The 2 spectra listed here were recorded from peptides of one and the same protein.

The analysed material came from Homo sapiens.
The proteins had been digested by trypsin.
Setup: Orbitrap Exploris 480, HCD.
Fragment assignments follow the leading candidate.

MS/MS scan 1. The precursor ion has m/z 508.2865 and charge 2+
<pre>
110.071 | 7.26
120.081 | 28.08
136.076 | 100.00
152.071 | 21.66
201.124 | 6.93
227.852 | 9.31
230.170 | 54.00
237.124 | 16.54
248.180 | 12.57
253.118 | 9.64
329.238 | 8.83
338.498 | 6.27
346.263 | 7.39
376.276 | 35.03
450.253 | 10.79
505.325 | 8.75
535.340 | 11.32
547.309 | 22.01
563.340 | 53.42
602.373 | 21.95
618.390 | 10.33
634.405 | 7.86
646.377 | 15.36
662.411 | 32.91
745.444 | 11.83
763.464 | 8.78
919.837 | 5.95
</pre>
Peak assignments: y2 (253.118); b2 (450.253); b3 (563.340); b4 (662.411); b5 (763.464); b5-H2O (745.444); a3 (535.340); internal-VT (201.124); Imm-Y (136.076); whole tag (230.170)
Proposed sequence: (tmt)-YGLVTYA
ID confidence: 0.90

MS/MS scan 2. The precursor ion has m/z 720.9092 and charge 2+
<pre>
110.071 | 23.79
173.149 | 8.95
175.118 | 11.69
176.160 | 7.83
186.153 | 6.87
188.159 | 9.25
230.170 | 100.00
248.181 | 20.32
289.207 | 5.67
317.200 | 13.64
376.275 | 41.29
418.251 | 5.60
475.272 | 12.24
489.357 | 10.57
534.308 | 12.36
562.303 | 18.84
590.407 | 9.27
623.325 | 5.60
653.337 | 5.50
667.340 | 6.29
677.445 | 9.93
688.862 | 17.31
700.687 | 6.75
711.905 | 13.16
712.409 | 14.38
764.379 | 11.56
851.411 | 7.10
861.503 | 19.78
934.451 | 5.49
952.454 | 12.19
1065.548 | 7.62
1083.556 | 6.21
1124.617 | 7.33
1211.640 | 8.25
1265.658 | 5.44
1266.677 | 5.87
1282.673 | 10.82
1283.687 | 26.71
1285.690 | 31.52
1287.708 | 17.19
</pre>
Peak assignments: y1 (376.275); y2 (489.357); y3 (590.407); y4 (677.445); y8 (1124.617); b1 (317.200); b2 (418.251); b3 (475.272); b4 (562.303); b5 (764.379); b6 (851.411); b7 (952.454); b8 (1065.548); y5-H2O (861.503); b7-H2O (934.451); a1 (289.207); a4 (534.308); parent-H2O^2+ (711.905); whole tag (230.170); parent-H2O^2+ 13C (712.409)
Proposed sequence: (tmt)-STGSW(ox)STLK(tmt)
ID confidence: 0.90

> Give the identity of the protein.
Complement factor B (CFB, P00751).

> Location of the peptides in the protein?
STGSWSTLK (78-86), YGLVTYA (309-315).

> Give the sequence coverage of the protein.
That is 16 of 764 residues, so 2%.